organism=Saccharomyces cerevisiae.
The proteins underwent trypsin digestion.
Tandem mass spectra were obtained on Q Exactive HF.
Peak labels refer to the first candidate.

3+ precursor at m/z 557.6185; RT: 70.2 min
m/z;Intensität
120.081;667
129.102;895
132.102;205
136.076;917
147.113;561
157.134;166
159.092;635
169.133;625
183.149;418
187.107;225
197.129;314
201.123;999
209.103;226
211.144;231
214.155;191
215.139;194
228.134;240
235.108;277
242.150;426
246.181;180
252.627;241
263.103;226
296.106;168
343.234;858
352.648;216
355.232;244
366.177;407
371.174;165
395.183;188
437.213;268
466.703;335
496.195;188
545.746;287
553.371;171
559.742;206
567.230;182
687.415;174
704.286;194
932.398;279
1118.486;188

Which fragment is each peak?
{"y1 +K": 147.113, "y2 +V": 246.181, "y3 +P": 343.234, "y5 +PL": 553.371, "b3 +DLH": 366.177, "b4 +A": 437.213, "b8": 932.398, "b8^2": 466.703, "b9 +W": 1118.486, "b9^2": 559.742, "y1-18": 129.102, "a2": 201.123, "internal-HAW": 395.183, "internal-WHGD": 496.195, "imm. W": 159.092}

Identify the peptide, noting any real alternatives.
DLHAWHGDWPLPVK (confidence 0.99)

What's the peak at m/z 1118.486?
Ion: b9. m/z: 1118.486. Corresponds to the first 9 residues (DLHAWHGDW), charge 1+.

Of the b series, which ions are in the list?
b3, b4, b8 and b9.